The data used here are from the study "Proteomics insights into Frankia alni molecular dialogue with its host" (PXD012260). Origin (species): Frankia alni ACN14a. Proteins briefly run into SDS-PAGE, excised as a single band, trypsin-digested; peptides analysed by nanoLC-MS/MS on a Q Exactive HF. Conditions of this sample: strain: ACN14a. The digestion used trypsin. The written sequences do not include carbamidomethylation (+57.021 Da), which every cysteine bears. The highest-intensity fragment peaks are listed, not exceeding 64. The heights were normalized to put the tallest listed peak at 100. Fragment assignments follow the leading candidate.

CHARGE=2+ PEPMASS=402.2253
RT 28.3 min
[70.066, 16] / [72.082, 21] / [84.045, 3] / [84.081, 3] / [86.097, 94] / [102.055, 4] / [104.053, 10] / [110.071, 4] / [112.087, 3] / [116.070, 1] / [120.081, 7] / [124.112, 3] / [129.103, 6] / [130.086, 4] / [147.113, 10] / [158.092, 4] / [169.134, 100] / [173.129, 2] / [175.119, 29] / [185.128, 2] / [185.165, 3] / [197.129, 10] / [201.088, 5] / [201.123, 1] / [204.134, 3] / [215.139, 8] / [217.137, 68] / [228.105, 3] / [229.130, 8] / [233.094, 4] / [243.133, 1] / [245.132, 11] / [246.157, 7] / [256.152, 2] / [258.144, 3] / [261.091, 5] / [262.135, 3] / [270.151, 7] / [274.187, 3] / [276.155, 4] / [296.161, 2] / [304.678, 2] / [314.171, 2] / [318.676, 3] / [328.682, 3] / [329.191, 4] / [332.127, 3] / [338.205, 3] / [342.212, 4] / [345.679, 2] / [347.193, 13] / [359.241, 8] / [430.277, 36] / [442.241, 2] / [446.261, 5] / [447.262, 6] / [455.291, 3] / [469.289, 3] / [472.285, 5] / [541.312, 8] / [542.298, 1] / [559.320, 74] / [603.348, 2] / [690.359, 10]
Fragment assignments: 175.12 (y1 +R); 246.16 (y2 +A); 359.24 (y3 +I); 430.28 (y4 +A); 559.32 (y5 +E); 690.36 (y6 +M); 345.68 (y6(2+)); 245.13 (b2 +LM); 158.09 (y1-17); 229.13 (y2-17); 342.21 (y3-17); 541.31 (y5-18); 542.30 (y5-17); 217.14 (a2); 185.13 (int(AI)); 201.09 (int(EA)); 233.09 (int(ME-28)); 261.09 (int(ME)); 296.16 (int(EAI-18)); 314.17 (int(EAI)); 332.13 (int(MEA)); 84.05 (immonium E-18); 86.10 (immonium L/I); 102.06 (immonium E); 104.05 (immonium M); 112.09 (immonium R-17)
Match: LMEAIAR (prob. 0.70); or LMEALAR (prob. 0.30)
The I/L forms fit the peaks equally well.
Precursor neutral mass: 802.436 Da